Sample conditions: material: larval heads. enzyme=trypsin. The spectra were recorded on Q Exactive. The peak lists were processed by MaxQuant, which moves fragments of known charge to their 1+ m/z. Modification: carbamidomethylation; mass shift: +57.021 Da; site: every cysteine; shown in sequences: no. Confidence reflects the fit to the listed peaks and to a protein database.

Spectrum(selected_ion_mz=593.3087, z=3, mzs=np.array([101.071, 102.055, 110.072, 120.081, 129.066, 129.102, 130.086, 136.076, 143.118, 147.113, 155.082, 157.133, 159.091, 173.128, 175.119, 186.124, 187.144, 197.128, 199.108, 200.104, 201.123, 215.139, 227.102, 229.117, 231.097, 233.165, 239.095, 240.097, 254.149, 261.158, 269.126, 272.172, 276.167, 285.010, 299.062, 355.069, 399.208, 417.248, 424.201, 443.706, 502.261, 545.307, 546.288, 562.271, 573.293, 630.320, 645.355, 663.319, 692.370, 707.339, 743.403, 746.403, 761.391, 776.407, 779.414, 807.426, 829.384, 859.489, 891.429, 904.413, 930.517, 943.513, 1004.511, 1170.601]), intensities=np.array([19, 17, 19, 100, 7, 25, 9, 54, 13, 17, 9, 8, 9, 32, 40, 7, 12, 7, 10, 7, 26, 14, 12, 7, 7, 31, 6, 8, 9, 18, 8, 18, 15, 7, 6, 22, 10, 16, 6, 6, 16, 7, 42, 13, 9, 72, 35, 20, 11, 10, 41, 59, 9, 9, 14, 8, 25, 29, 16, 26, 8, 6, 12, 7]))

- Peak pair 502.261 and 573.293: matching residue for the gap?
  The step is 71.032; alanine (A) has residue mass 71.037 and matches it.

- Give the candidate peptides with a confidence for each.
  - QASVSYAQSLLGAPETR (0.99)

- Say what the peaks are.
  y1 +R	175.12
y2 +T	276.17
y4 +PE	502.26
y5 +A	573.29
y6 +G	630.32
y7 +L	743.40
y9 +SL	943.51
y14^2+	746.40
b2 +QA	200.10
b7	707.34
b3-H2O	269.13
b9-H2O	904.41
a1	101.07
E immonium	102.06
Y immonium	136.08
Probably mixed in: FLEQQNSALTVEIER, charge 3, m/z 592.98; its peaks: b2 261.16, y3 417.25, y4 546.29, y5 645.36, y7 859.49